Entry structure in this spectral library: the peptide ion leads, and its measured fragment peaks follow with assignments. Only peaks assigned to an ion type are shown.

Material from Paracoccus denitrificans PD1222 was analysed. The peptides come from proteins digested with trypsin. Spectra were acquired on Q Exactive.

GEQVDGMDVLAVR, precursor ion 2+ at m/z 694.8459
101.072 89 Imm-Q
102.055 4 Imm-E
104.053 2 Imm-M
158.092 1 y1-NH3
159.077 29 a2
175.119 24 y1
187.072 56 b2
200.140 17 QV-CO internal
228.134 7 QV internal
240.098 5 EQ-H2O internal
257.161 2 y2-NH3
258.108 6 EQ internal
274.188 11 y2
287.135 5 a3
297.120 8 b3-H2O
304.096 2 DGM internal
315.130 82 b3
328.197 2 y3-NH3
343.162 7 QVD internal
345.225 22 y3
386.203 5 a4
414.199 7 b4
419.121 3 DGMD internal
458.309 19 y4
511.215 2 b5-H2O
529.226 2 b5
557.378 26 y5
592.808 15 y11-H2O 2+
672.404 28 y6
803.444 10 y7
860.466 59 y8
957.485 3 y9-H2O
958.470 2 y9-NH3
975.493 100 y9
1056.552 2 y10-H2O
1074.562 42 y10
1185.597 6 y11-NH3
1202.625 5 y11
How sure: near certain